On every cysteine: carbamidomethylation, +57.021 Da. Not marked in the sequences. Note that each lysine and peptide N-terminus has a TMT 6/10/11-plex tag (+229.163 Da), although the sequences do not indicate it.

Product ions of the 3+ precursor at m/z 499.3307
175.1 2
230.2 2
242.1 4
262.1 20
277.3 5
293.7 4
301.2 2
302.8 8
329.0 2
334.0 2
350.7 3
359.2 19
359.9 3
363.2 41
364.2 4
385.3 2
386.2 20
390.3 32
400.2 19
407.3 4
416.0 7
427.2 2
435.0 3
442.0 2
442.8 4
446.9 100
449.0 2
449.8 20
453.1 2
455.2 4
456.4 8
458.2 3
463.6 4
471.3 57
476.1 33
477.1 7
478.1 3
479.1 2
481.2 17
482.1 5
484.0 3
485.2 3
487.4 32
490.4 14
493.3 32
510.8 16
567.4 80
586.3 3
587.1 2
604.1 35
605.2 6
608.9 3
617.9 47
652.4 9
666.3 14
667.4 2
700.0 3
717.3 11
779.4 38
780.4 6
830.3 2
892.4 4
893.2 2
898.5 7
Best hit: LIPLLLQLTSR
Confidence in the match: 0.99
Bond coverage: 7 of 10
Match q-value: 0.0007
Source protein: BOS complex subunit NOMO1 (Nomo1, Q6GQT9)
Protein positions: 1172-1182
Precursor neutral mass: 1494.970 Da
Peak identities: [(262.1, "y2"), (302.8, "y5++"), (359.2, "y6++"), (363.2, "y3"), (364.2, "y3 isotope"), (390.3, "b5++"), (446.9, "b6++"), (456.4, "b2"), (458.2, "y4-H2O"), (476.1, "y4"), (477.1, "y4 isotope"), (493.3, "precursor-H2O+++"), (510.8, "b7++"), (567.4, "b8++"), (604.1, "y5"), (605.2, "y5 isotope"), (617.9, "b9++"), (652.4, "b10-H2O++"), (666.3, "b4"), (667.4, "b4 isotope"), (717.3, "y6"), (779.4, "b5"), (780.4, "b5 isotope"), (830.3, "y7")]

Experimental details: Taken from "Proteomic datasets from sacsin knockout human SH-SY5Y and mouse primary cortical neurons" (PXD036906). In terms of species, the sample is from Mus musculus. Enzymatic digestion was performed using trypsin. Fragmentation method: CID. Fragments were measured at unit resolution, so match them within 0.5 m/z.